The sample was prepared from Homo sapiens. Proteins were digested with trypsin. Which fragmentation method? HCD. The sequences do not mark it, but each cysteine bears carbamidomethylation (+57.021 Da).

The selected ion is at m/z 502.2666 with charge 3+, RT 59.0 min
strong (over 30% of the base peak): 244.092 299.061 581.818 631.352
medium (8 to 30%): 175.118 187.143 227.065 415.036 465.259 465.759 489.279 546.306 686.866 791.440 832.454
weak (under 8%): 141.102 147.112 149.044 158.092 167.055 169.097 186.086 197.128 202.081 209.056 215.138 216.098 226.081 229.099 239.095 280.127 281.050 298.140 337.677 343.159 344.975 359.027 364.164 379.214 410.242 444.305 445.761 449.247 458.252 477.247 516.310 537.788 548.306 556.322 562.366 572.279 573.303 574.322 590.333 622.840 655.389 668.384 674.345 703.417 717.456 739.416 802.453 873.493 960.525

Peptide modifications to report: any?
No.

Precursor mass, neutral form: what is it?
1503.778 Da, where the mass equals 3 times (m/z − 1.00728).

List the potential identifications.
DQVANSAFVERLR
Confidence: 99%

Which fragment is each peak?
y10²⁺ 581.818; y11²⁺ 631.352; b2 244.092; y9²⁺ 546.306; y8²⁺ 489.279; b2-NH3 227.065; y1 175.118; y12-NH3²⁺ 686.866; y6-NH3 802.453; y10-NH3²⁺ 573.303; y5-NH3 655.389; b2-H2O 226.081; y7-NH3 873.493; y4-NH3 556.322; y8-NH3 960.525; a2 216.098; b3 343.159; y6²⁺ 410.242; internal AN 186.086; y9-NH3²⁺ 537.788; y7²⁺ 445.761; y11-NH3²⁺ 622.840; y3 444.305; y1-NH3 158.092; internal NS 202.081

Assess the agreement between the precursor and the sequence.
m/z calculated: 502.2671. Resulting error: -0.9 ppm.

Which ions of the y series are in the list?
y1, y3, y6, y7, y8, y9, y10 and y11.

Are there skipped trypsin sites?
1, located after R11.

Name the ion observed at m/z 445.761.
m/z 445.761, ion y7²⁺, the last 7 residues (AFVERLR), charge 2+.